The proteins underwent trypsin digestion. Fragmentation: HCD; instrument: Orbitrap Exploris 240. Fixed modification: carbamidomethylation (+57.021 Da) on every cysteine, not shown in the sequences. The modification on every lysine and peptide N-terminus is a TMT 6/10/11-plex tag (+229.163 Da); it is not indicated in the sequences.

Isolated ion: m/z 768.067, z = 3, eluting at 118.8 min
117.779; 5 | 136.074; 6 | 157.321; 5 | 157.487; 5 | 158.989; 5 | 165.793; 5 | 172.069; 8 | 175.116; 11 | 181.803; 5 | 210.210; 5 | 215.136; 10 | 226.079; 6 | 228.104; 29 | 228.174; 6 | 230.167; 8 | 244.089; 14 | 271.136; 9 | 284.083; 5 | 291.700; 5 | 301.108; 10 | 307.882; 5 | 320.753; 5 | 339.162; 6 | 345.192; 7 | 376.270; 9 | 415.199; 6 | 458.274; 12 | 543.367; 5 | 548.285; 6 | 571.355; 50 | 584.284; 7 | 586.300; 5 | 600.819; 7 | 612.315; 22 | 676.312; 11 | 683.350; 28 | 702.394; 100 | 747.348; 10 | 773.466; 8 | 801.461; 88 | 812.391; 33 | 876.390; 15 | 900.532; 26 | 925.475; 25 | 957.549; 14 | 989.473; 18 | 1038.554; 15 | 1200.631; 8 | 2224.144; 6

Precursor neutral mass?
Computed: 2301.179 Da. Method: (m/z − 1.00728) × 3.

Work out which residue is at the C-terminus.
Arginine, i.e. R.

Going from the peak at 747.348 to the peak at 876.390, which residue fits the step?
A gap of 129.042 fits glutamate (E), residue mass 129.043.

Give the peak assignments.
y1 +R	175.116
y5	676.312
y6 +A	747.348
y7 +E	876.390
y8 +I	989.473
b1 +D	345.192
b2 +I	458.274
b3 +L	571.355
b4 +M	702.394
b5 +V	801.461
b6 +V	900.532
b7 +G	957.549
b9 +NE	1200.631
y3-NH3	415.199
y5-CH4SO	612.315
y6-CH4SO	683.350
y7-CH4SO	812.391
y8-CH4SO	925.475
y9-CH4SO	1038.554
a3	543.367
a5	773.466
GN internal	172.069
NE-H2O internal	226.079
NE internal	244.089
VGN internal	271.136
GNE internal	301.108
intact tag	230.167

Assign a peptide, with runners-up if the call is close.
DILMVVGNEIIEAPM[Oxidation]AWR [99%]

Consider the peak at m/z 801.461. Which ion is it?
m/z 801.461 represents b5, namely the first 5 residues (DILMV), charge 1+.

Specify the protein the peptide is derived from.
Glycine amidinotransferase, mitochondrial (Gatm, Q9D964), residues 170 to 187.

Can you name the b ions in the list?
b1, b2, b3, b4, b5, b6, b7 and b9.